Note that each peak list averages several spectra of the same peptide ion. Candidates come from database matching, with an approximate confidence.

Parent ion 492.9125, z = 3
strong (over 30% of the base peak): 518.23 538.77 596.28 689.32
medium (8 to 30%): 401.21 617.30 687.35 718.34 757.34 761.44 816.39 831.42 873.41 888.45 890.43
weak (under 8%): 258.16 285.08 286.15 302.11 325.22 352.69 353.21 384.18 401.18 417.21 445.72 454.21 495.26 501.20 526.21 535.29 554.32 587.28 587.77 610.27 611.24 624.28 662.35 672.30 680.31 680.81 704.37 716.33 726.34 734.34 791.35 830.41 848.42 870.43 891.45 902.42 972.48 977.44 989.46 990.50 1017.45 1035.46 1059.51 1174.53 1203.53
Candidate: VWDSVGEFRPER [0.99]
Monoisotopic mass: 1475.7157 Da
Intensity explained: 52%
Order not shown by the fragments: F8-R9, P10-R12
Fragment assignments: {"a2": 258.16, "b2": 286.15, "internal WD": 302.11, "y5^2+": 352.69, "y3-NH3": 384.18, "b3": 401.18, "y3": 401.21, "y6^2+": 417.21, "y7^2+": 445.72, "y8^2+": 495.26, "b5": 587.28, "y10-NH3^2+": 587.77, "y10^2+": 596.28, "y11-H2O^2+": 680.31, "y11-NH3^2+": 680.81, "y5-NH3": 687.35, "y11^2+": 689.32, "y5": 704.37, "y6-NH3": 816.39, "y7-NH3": 873.41, "y7": 890.43, "y7 M+1": 891.45, "y8-NH3": 972.48, "y10-NH3": 1174.53}

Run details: Sample origin: Zea mays. Fragmentation method: CID.